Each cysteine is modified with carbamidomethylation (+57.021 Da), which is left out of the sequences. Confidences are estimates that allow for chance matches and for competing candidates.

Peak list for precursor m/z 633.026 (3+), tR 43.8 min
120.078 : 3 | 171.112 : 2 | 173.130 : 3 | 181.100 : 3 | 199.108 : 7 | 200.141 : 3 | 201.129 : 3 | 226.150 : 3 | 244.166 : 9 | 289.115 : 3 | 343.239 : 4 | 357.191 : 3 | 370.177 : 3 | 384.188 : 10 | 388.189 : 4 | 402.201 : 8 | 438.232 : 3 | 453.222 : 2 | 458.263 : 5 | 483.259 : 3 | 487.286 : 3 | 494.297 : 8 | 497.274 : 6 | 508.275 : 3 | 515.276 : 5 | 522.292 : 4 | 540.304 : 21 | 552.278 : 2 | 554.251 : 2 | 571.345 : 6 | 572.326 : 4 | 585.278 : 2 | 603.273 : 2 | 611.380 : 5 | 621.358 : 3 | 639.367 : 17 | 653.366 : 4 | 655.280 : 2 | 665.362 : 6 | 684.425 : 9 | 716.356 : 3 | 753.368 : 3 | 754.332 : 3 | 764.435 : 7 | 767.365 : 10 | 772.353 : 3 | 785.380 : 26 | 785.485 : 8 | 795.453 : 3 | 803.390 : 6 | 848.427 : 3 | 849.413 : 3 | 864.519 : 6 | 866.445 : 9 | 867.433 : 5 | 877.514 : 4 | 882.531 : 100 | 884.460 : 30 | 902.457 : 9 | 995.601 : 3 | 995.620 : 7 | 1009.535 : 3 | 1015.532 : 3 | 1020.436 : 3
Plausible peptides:
1) ISNSIGSGSVIPTLLDVPK, probability 0.99
Modified residues: none
Bond coverage: 12 of 18
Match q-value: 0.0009
Precursor neutral mass: 1896.056 Da
Ion assignments: {"y2": 244.166, "y3": 343.239, "y4": 458.263, "y5": 571.345, "y6": 684.425, "y7": 785.485, "y8": 882.531, "y9": 995.620, "b4": 402.201, "b5": 515.276, "b8": 716.356, "b9": 803.390, "b10": 902.457, "b11": 1015.532, "y8-18": 864.519, "b4-18": 384.188, "b5-18": 497.274, "b9-18": 785.380, "b10-18": 884.460, "a2": 173.130, "a5": 487.286, "internal IG": 171.112, "internal PT": 199.108, "internal SNS": 289.115, "internal PTLLD": 540.304, "internal PTLLDV": 639.367}

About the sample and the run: organism=Ornithodoros moubata. Recorded for this sample: material: saliva; time: adult. The enzyme used for digestion was trypsin. Mass spectrometer used: TripleTOF 6600.